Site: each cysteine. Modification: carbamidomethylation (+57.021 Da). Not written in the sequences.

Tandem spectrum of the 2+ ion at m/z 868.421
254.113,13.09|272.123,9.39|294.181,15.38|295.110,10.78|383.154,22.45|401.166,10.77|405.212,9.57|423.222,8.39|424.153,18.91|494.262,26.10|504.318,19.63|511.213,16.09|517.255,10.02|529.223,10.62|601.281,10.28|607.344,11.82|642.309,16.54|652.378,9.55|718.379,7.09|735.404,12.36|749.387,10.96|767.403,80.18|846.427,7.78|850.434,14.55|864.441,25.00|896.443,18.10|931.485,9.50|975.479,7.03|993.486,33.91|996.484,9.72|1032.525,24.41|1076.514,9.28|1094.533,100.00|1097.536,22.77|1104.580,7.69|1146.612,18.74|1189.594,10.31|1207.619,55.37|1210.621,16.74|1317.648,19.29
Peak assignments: 294.181 [y2+ +FK], 423.222 [y3+ +E], 494.262 [y4+ +A], 607.344 [y5+ +I], 735.404 [y6+ +Q], 864.441 [y7+ +E], 993.486 [y8+ +E], 1094.533 [y9+ +T], 1207.619 [y10+ +L], 272.123 [b3+ +[Acetyl]-AGT], 401.166 [b4+ +E], 529.223 [b5+ +Q], 642.309 [b6+ +L], 405.212 [y3-H2O+], 718.379 [y6-NH3+], 846.427 [y7-H2O+], 975.479 [y8-H2O+], 1076.514 [y9-H2O+], 254.113 [b3-H2O+], 383.154 [b4-H2O+], 511.213 [b5-H2O+]
First choice: [Acetyl]-AGTEQLTEEQIAEFK (confidence 0.99)
Modifications: acetylation on the N-terminus | Chemical formula: C75H118N18O29 | Share of listed intensity explained: 56% | Backbone bonds with an ion: 11 of 14 | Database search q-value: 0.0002 | Protein match: EF-hand domain-containing protein (PPAR00522_LOCUS3499, A0A6U0U086) | Position in protein: 2-16

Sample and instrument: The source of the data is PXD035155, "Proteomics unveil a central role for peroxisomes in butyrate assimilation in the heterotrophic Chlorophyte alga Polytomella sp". Material from Polytomella sp. SAG 198.80 was analysed. Digestion enzyme: trypsin. Source instrument: Q Exactive HF.